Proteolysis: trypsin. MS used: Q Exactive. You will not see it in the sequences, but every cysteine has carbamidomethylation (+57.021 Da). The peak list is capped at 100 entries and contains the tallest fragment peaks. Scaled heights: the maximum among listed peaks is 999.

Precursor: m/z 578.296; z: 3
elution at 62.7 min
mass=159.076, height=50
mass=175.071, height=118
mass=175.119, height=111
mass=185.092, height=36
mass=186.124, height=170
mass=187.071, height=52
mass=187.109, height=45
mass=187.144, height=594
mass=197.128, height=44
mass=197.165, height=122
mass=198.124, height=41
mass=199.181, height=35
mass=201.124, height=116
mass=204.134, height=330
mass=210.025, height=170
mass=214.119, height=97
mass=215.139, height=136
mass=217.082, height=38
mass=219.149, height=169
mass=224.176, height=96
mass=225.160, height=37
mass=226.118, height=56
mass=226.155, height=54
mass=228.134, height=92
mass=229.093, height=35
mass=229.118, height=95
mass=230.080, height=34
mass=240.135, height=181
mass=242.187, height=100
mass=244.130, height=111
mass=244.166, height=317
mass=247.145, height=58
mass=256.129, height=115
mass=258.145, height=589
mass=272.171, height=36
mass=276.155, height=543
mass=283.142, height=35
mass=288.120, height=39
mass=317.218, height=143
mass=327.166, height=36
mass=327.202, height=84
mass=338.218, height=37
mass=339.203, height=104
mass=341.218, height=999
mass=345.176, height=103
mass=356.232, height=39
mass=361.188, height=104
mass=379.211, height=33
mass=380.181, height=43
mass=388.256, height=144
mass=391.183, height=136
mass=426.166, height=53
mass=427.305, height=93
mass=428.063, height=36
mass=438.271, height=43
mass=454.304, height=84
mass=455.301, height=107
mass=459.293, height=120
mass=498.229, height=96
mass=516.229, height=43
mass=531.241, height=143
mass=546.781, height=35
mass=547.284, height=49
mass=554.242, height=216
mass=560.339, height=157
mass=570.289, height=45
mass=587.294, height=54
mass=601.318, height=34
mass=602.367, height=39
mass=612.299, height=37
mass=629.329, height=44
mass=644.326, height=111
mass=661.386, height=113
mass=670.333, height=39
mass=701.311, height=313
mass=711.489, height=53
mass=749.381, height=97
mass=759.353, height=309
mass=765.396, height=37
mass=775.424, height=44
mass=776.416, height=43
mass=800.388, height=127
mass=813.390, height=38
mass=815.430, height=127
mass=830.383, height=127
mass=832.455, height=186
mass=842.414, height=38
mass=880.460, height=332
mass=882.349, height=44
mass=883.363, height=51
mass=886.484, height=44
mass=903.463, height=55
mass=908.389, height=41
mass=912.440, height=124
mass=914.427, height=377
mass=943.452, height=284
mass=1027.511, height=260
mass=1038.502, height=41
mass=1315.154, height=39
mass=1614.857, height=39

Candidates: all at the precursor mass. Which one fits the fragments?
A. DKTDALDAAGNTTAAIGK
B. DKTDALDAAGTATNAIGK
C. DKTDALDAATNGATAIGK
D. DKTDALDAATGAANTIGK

It's A: DKTDALDAAGNTTAAIGK. The b and y ions that match come to 15 for A, 12 for B, 12 for C and 10 for D.

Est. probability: 0.99
Peak annotations:
| m/z | ion |
|---|---|
| 204.134 | y2 |
| 317.218 | y3 |
| 388.256 | y4 |
| 459.293 | y5 |
| 560.339 | y6 |
| 661.386 | y7 |
| 775.424 | y8 |
| 832.455 | y9 |
| 244.130 | b2 |
| 345.176 | b3 |
| 531.241 | b5 |
| 644.326 | b6 |
| 759.353 | b7 |
| 380.181 | b7++ |
| 830.383 | b8 |
| 186.124 | y2-H2O |
| 187.109 | y2-NH3 |
| 379.211 | y8-H2O++ |
| 815.430 | y9-NH3 |
| 226.118 | b2-H2O |
| 327.166 | b3-H2O |
| 288.120 | int. TDA |